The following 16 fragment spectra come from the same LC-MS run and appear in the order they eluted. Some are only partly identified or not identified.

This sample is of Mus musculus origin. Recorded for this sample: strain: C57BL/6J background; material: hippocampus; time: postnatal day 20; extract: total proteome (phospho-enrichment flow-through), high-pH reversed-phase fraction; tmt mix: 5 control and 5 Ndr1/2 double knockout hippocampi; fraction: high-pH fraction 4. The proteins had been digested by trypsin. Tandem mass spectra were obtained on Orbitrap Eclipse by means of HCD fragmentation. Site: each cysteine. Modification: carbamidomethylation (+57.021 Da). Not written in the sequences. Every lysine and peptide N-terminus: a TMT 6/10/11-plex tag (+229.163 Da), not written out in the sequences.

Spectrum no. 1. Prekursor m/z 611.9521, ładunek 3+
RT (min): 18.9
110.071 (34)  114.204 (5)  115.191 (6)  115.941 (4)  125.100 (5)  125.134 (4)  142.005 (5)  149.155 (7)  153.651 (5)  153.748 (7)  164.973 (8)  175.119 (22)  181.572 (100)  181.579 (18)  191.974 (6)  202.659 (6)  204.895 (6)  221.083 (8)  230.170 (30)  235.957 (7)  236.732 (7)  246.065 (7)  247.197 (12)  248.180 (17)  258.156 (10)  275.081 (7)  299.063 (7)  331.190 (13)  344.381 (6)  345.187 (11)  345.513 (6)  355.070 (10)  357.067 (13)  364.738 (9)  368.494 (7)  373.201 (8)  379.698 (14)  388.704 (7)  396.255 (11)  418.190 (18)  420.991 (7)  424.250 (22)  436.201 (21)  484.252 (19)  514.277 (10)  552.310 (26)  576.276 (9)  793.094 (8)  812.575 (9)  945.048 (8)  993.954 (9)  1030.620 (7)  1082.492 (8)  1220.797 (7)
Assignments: 175.119 y1 +R, 424.250 b2 +GH, 552.310 b3 +Q, 345.187 b4++ +H, 388.704 b5++ +S, 258.156 y2-CH4SO, 484.252 y4-CH4SO, 379.698 b5-H2O++, 396.255 a2, 110.071 imm(H), 230.170 tag ion
Proposed sequence: GHQHSVCNHPEM[Oxidation]R (55%)
Measured neutral mass: 1832.834 Da

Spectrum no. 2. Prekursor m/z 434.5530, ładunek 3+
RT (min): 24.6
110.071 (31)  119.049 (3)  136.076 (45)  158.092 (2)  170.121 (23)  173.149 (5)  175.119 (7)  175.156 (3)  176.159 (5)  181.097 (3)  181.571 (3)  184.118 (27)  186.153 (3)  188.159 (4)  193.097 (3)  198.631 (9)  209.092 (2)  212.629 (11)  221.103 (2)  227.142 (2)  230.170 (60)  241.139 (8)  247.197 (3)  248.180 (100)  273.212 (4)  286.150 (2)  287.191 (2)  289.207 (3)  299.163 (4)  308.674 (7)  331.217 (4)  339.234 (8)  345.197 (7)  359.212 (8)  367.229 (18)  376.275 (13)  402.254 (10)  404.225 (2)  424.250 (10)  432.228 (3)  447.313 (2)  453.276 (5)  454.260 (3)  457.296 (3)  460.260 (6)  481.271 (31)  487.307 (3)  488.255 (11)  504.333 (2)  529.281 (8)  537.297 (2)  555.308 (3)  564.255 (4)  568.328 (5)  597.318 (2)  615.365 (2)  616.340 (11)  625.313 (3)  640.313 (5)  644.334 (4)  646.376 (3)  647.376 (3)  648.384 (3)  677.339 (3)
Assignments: 175.119 y1 +R, 404.225 y3 +TQ, 564.255 y4 +C, 677.339 y5 +L, 359.212 b1 +E, 488.255 b2 +E, 625.313 b3 +H, 158.092 y1-NH3, 286.150 y2-NH3, 331.217 a1, 460.260 a2, 597.318 a3, 110.071 imm(H), 230.170 tag ion
Proposed sequence: EEHLCTQR (80%)
Measured neutral mass: 1300.637 Da

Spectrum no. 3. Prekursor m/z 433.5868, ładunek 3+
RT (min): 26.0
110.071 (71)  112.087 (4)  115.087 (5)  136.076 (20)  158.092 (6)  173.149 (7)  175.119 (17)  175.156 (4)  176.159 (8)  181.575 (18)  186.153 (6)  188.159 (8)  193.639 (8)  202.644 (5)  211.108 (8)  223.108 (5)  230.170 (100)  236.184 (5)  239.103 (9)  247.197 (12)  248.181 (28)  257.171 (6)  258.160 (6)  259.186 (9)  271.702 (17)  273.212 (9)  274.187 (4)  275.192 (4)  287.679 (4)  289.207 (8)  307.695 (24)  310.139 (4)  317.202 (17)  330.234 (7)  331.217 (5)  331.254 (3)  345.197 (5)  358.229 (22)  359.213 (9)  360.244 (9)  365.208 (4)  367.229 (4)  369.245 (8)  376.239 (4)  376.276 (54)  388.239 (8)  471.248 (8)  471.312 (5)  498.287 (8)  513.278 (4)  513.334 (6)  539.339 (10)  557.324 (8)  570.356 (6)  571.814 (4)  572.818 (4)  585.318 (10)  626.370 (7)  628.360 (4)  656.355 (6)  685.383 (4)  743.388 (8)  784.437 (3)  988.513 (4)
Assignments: 175.119 y1 +R, 331.217 y2 +R, 258.160 y4++ +SP, 307.695 y5++ +V, 365.208 y6++ +D, 193.639 b1++ +R, 570.356 b3 +SP, 685.383 b4 +D, 784.437 b5 +V, 158.092 y1-NH3, 498.287 y4-NH3, 112.087 imm(R-NH3), 230.170 tag ion
Proposed sequence: RSPDVSPRR (60%); alternatively ERSASYK (20%)
Measured neutral mass: 1297.739 Da

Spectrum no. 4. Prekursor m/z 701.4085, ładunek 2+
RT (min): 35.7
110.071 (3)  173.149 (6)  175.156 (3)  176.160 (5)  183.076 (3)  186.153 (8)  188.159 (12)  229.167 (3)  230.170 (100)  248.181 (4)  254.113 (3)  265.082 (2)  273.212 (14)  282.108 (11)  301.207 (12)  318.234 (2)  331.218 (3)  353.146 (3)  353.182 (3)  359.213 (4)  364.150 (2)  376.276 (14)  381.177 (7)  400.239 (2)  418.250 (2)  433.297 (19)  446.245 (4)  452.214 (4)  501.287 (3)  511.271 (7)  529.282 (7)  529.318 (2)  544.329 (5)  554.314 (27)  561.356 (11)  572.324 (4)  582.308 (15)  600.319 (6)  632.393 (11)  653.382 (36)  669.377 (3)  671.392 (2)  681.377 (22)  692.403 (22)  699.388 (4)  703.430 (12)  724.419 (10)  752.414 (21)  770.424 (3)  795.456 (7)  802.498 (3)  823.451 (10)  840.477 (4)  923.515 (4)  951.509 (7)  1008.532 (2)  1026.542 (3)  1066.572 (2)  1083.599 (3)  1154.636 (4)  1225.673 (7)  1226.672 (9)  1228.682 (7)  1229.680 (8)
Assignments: none made
Proposed sequence: unidentified
Measured neutral mass: 1400.802 Da

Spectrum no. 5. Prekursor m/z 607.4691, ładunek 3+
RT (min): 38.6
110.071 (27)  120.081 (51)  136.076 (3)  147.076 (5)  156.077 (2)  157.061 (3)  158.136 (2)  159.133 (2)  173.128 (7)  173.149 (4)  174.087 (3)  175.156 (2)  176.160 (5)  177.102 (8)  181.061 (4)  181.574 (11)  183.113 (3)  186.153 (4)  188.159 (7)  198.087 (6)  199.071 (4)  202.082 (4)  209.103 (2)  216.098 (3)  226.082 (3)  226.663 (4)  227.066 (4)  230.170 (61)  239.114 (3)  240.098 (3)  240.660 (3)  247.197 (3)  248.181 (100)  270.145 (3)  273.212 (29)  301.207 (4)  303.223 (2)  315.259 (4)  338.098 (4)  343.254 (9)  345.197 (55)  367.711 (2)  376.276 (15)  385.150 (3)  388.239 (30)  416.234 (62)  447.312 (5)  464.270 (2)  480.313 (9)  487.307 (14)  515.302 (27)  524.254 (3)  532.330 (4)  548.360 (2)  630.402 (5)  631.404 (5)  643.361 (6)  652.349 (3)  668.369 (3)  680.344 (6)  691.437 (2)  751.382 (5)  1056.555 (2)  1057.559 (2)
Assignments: none made
Proposed sequence: not identified
Measured neutral mass: 1819.385 Da

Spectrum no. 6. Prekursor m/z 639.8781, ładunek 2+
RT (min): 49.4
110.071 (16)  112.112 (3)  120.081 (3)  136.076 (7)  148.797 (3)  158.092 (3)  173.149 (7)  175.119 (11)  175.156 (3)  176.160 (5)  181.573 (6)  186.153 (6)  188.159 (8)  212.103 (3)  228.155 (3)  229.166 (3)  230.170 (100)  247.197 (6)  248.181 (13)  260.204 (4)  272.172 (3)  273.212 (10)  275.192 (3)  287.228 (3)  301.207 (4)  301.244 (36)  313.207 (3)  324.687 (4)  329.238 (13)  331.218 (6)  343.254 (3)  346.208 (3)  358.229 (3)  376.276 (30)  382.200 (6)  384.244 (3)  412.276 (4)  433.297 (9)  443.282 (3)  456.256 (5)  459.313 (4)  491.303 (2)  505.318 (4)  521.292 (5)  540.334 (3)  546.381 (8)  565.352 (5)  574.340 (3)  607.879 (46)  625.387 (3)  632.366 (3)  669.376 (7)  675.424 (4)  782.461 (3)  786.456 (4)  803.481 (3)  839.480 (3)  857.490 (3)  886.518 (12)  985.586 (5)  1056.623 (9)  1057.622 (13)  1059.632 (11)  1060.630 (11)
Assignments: 376.276 y1 +K, 433.297 y2 +G, 546.381 y3 +L, 675.424 y4 +E, 803.481 y5 +Q, 329.238 b1 +V, 786.456 y5-NH3, 886.518 y6-CH4SO, 412.276 b2-CH4SO, 540.334 b3-CH4SO, 669.376 b4-CH4SO, 782.461 b5-CH4SO, 839.480 b6-CH4SO, 301.244 a1, 607.879 parent-CH4SO++, 230.170 tag ion
Proposed sequence: VM[Oxidation]QELGK (95%)
Chemical formula: C50[13C]8H101N11[15N]2O16S
Bonds covered: 6 of 6
Measured neutral mass: 1277.742 Da

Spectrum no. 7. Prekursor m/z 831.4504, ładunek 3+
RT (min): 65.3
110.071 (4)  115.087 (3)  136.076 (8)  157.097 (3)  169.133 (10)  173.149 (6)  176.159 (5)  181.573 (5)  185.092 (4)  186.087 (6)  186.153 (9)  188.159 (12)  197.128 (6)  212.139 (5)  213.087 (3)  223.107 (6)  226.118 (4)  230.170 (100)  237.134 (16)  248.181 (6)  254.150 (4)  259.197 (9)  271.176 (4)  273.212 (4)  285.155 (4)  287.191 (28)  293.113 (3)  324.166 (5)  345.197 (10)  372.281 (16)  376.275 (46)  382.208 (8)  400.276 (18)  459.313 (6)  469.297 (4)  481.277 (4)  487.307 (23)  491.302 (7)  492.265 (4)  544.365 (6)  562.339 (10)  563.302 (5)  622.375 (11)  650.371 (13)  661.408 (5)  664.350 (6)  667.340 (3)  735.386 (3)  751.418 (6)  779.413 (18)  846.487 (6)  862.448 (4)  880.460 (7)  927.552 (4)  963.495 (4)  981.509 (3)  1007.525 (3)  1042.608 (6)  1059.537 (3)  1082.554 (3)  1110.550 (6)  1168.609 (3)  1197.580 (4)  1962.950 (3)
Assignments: none made
Proposed sequence: unknown
Measured neutral mass: 2491.329 Da

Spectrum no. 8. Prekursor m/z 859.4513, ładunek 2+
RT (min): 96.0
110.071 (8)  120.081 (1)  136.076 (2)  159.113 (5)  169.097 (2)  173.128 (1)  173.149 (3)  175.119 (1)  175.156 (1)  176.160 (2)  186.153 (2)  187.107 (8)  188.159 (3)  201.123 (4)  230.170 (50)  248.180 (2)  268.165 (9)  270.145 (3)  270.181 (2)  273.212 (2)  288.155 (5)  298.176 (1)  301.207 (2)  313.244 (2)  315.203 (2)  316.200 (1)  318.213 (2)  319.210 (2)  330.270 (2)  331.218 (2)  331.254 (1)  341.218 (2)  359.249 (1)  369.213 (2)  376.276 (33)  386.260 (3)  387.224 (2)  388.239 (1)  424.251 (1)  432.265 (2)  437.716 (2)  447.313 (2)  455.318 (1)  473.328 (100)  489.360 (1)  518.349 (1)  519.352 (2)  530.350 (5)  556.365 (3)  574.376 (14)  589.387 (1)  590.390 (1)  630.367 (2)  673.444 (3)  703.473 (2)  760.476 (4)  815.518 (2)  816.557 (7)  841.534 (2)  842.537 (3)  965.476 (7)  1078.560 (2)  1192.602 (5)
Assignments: none made
Proposed sequence: not identified
Measured neutral mass: 1716.888 Da

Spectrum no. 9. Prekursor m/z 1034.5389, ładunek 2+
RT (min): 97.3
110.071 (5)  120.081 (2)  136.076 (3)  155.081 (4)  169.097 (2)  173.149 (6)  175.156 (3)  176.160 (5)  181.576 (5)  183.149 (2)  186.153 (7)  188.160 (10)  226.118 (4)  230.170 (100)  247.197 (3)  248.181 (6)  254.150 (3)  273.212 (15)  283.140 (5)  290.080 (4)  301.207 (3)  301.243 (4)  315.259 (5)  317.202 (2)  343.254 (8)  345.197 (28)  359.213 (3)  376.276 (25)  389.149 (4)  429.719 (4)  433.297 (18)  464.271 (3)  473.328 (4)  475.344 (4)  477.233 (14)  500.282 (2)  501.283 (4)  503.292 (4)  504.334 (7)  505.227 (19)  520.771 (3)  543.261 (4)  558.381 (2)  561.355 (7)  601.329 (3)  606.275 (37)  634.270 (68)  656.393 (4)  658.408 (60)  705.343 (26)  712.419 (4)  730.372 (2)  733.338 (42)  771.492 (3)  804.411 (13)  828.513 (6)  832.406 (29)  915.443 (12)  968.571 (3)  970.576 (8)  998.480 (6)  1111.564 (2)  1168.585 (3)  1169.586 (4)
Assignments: none made
Proposed sequence: unidentified
Measured neutral mass: 2067.063 Da

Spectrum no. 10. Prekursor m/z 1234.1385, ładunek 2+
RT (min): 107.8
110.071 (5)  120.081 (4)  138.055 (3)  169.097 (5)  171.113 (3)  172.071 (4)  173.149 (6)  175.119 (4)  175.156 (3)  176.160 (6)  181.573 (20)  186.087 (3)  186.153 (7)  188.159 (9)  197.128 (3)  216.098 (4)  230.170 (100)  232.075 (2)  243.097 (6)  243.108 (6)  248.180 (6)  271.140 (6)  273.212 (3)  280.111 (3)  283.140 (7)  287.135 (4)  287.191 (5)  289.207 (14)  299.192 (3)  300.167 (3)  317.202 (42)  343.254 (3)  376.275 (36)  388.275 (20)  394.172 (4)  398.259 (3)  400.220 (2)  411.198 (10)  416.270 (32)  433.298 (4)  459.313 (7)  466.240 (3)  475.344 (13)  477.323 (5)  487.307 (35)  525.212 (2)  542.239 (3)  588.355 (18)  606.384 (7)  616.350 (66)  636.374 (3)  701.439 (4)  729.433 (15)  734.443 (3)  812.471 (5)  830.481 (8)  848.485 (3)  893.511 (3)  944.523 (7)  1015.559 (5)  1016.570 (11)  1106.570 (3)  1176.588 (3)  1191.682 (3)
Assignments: none made
Proposed sequence: no peptide assigned
Measured neutral mass: 2466.262 Da

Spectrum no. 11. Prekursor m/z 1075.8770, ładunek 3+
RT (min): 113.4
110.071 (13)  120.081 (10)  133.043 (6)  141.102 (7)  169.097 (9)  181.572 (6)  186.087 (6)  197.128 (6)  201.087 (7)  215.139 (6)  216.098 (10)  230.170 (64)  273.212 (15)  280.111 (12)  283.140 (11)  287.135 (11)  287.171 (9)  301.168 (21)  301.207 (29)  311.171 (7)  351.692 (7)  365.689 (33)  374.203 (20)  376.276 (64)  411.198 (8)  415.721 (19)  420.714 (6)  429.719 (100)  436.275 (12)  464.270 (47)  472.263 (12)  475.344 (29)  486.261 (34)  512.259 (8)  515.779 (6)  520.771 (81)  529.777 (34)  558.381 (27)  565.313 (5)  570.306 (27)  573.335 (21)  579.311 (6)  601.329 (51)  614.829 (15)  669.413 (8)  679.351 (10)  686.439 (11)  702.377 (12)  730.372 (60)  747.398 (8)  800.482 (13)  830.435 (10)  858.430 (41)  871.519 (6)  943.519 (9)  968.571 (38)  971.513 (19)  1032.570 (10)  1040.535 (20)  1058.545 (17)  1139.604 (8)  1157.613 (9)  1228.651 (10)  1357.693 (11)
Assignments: none made
Proposed sequence: unknown
Measured neutral mass: 3224.609 Da
Part of the spectrum fits: AYHEQLSVAEITNACFEPANQM[Oxidation]VK [z=3] - 376.276 y1, 464.270 b2, 475.344 y2, 601.329 b3, 730.372 b4, 858.430 b5, 971.513 b6, 1032.570 y7, 1058.545 b7, 1157.613 b8, 1228.651 b9, 1357.693 b10

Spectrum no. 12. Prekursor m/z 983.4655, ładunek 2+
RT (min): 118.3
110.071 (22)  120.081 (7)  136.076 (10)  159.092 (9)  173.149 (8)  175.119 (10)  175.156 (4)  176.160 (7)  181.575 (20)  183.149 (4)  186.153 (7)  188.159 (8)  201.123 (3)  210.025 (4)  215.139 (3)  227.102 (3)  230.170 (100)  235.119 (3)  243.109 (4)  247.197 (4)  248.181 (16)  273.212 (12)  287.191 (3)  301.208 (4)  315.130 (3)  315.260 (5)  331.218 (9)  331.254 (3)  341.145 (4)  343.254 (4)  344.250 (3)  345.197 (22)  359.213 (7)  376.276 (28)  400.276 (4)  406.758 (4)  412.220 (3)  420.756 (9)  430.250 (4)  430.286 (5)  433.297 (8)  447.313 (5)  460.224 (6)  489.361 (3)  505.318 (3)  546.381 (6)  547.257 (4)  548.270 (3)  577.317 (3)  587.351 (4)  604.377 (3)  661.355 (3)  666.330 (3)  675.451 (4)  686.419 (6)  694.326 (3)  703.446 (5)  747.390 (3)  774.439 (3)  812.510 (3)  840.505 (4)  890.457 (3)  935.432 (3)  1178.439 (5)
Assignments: none made
Proposed sequence: no reliable match
Measured neutral mass: 1964.916 Da

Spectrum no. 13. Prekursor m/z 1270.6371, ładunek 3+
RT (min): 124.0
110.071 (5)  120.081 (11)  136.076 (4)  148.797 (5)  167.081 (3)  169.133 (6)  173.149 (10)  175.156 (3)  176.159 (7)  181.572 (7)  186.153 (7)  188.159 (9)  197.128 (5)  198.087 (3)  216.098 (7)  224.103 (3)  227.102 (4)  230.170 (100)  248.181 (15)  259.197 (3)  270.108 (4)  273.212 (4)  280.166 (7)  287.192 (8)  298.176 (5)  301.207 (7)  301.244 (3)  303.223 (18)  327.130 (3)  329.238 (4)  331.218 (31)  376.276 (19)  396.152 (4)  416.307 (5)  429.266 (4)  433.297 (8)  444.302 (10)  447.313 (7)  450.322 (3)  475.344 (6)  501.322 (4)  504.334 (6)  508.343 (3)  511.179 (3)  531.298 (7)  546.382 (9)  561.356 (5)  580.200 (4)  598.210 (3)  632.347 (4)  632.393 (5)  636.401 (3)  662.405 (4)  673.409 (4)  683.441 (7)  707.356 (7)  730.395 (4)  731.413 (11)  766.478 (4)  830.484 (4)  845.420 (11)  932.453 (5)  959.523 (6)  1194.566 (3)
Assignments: none made
Proposed sequence: unidentified
Measured neutral mass: 3808.889 Da

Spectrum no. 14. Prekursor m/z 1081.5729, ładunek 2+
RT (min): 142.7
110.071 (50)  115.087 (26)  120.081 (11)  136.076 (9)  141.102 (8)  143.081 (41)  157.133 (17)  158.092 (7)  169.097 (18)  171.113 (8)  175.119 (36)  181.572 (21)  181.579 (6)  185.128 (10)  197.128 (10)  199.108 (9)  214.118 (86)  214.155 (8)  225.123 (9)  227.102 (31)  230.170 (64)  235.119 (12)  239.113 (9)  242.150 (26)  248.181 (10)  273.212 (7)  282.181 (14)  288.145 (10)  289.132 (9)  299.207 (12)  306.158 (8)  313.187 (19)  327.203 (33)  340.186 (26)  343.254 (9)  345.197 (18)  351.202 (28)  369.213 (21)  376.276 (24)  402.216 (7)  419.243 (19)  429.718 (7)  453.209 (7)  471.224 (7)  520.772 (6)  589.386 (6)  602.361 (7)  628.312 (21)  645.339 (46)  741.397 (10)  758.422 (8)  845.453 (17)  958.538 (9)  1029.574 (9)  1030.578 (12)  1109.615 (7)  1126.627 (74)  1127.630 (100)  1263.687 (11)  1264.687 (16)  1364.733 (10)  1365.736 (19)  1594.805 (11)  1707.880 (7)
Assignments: none made
Proposed sequence: unknown
Measured neutral mass: 2161.131 Da

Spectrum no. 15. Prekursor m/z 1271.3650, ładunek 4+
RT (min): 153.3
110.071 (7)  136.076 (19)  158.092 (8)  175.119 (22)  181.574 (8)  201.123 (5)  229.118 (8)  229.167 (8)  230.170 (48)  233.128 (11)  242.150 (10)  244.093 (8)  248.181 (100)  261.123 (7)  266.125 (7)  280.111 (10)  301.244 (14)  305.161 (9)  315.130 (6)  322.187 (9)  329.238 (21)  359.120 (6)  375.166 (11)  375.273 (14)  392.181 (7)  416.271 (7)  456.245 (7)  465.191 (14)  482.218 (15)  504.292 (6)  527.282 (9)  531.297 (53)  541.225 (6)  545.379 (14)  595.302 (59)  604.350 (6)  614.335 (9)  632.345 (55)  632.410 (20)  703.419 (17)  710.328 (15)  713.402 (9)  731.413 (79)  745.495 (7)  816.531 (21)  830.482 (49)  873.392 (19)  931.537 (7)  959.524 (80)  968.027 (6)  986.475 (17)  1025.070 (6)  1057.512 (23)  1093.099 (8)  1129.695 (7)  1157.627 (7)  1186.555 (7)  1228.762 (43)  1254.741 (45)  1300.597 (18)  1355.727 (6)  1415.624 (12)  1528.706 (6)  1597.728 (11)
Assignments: none made
Proposed sequence: no reliable match
Measured neutral mass: 5081.431 Da

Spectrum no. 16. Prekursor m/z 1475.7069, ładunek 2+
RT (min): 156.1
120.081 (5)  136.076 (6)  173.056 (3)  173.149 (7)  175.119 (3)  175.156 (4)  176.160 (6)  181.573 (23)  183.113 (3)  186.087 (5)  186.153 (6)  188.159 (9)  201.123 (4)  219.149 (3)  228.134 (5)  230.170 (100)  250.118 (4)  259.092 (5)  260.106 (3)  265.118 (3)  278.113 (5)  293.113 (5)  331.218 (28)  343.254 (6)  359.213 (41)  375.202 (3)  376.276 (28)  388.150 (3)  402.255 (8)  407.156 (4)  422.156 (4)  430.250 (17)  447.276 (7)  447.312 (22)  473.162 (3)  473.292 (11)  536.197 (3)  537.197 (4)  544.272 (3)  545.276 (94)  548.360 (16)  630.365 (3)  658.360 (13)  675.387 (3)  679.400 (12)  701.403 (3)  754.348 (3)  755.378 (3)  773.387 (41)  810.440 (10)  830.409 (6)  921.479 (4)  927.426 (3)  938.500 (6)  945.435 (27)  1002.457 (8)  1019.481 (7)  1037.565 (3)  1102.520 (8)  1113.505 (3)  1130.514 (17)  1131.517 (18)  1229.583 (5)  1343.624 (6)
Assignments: none made
Proposed sequence: unassigned
Measured neutral mass: 2949.399 Da